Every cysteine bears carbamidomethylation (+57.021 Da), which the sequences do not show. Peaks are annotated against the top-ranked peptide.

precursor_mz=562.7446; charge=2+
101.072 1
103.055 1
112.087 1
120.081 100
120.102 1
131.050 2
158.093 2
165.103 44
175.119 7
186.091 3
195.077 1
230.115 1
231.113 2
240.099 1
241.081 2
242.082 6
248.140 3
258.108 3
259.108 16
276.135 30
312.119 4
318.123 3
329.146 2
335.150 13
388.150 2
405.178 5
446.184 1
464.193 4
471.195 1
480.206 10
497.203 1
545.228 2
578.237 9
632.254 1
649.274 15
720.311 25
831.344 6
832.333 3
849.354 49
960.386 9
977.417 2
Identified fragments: 101.072 [Q immonium] | 112.087 [R-NH3 immonium] | 120.081 [F immonium] | 158.093 [y1-NH3] | 175.119 [y1] | 230.115 [QE-CO internal] | 240.099 [QE-H2O internal] | 248.140 [a2] | 258.108 [QE internal] | 259.108 [b2-NH3] | 276.135 [b2] | 318.123 [y2-NH3] | 329.146 [QEA internal] | 335.150 [y2] | 388.150 [b3-NH3] | 405.178 [b3] | 446.184 [y3-H2O] | 464.193 [y3] | 480.206 [y8-H2O 2+] | 578.237 [y4] | 649.274 [y5] | 720.311 [y6] | 831.344 [y7-H2O] | 832.333 [y7-NH3] | 849.354 [y7] | 960.386 [y8-NH3] | 977.417 [y8]
Call: FQEAANECR
Match probability: 0.99
Calculated monoisotopic mass: 1123.4717 Da; Bond coverage: 8 of 8; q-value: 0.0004; From protein: Aggrecan core protein (ACAN, P16112); Neutral mass: 1123.475 Da; Stretches of unproven order: none

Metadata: Sampled organism(s): Homo sapiens. The enzyme used for digestion was trypsin. Run on Q Exactive HF-X, fragmented with HCD.